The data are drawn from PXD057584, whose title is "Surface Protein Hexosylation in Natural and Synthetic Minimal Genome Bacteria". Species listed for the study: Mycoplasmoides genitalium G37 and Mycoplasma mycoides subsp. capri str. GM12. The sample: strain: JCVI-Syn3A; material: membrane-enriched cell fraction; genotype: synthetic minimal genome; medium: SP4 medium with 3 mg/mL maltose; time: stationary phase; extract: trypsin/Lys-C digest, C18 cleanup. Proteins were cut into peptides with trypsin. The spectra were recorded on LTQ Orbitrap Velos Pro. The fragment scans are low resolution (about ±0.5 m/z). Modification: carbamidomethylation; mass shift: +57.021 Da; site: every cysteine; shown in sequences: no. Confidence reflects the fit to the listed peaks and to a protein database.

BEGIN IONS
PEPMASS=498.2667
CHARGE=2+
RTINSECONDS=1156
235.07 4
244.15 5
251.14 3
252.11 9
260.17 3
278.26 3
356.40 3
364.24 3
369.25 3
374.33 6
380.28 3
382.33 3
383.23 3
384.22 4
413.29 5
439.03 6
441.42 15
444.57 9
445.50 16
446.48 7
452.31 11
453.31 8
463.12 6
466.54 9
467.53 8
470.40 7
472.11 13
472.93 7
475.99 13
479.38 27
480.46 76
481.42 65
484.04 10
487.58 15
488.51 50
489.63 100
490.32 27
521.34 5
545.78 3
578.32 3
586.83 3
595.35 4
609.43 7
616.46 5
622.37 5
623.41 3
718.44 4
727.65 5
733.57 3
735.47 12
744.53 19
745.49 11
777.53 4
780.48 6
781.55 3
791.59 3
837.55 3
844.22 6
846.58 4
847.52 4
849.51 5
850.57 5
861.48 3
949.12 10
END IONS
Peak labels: y3 374.33, y4 487.58, y5 616.46, y6 744.53, y7 2+ 441.42, b2 252.11, b3 380.28, b5 622.37, b6 735.47, b7 849.51, y3-H2O 356.40, y4-NH3 470.40, b2-NH3 235.07, b6-NH3 718.44, prec-H2O 2+ 489.63, y6 isotope 745.49
Suggested sequence: NHQEILNK
Certainty: 0.99
Mods: none; Elemental formula: C42H70N14O14; Monoisotopic mass: 994.5196 Da; Mass error: -0.7 ppm; Order not fixed by the main ion series: none